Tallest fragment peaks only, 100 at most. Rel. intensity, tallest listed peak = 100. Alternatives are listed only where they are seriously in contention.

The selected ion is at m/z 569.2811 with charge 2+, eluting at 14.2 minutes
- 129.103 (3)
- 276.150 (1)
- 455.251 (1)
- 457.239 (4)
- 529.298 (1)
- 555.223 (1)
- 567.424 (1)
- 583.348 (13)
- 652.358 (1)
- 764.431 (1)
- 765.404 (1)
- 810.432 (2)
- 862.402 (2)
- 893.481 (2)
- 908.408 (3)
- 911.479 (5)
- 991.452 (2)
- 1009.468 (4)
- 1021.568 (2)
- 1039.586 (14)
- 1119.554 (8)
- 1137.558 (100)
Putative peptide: KTSAS(ph)PPLEK 0.90; else KTS(ph)ASPPLEK 0.05
Same sequence; the site is what is uncertain.
Mass error: -0.2 ppm; Bond coverage: 5 of 9; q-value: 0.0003; Measured neutral mass: 1136.548 Da; Residues whose order the peaks leave open: S3-S5, P6-L8
Identified fragments, assuming the first:
ion	m/z
y1-18	129.10
y2	276.15
b5-98	457.24
b5	555.22
y5	583.35
y6-98	652.36
b8-98	764.43
y8-98	810.43
b8	862.40
b9-98	893.48
y8	908.41
y9-98	911.48
b9	991.45
y9	1009.47
precursor	1137.56

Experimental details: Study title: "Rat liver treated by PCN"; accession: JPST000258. Organism: Rattus rattus. Sample details: material: liver. Proteolysis: trypsin. Spectra from TripleTOF 5600.